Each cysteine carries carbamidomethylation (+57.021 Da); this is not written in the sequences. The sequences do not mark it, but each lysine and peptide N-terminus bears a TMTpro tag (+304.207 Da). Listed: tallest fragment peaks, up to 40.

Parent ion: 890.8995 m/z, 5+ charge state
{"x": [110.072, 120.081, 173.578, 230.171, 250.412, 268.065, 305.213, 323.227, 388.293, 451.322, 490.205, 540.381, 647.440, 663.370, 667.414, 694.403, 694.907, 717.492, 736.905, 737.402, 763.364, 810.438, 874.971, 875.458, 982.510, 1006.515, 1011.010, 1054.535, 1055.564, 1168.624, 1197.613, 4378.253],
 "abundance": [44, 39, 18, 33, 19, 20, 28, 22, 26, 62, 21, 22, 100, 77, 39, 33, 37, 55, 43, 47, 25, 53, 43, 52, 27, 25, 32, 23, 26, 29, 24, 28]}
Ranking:
#1 ESKEENFFESQGSIDALCSHLLQLKPVK, probability 90%
Modified residues: only the fixed ones
Formula: C174[13C]28H325N41[15N]8O59S
Precursor error: +5.6 ppm
Bonds covered: 11 of 27
Protein: Damage-control phosphatase ARMT1 (Armt1, A6H630)
Protein's organism: Mus musculus
Observed mass: 4449.461 Da
Residues whose order the peaks leave open: E1-N6, S10-Q11, I14-L21, L22-L24, P26-V27
Peak identities:
m/z 451.322: y1
m/z 647.440: y3
m/z 540.381: y4 2+
m/z 717.492: y7 2+
m/z 663.370: b6 2+
m/z 736.905: b7 2+
m/z 810.438: b8 2+
m/z 874.971: b9 2+
m/z 982.510: b11 2+
m/z 1011.010: b12 2+
m/z 1054.535: b13 2+
m/z 1006.515: b21 3+
m/z 110.072: immonium H
m/z 120.081: immonium F
m/z 737.402: b7 2+ iso1

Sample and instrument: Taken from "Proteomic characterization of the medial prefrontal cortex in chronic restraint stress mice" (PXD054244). This one is from Mus musculus. Sample details: material: medial prefrontal cortex. The peptides come from proteins digested with trypsin. Instrument for these spectra: Orbitrap Fusion Lumos.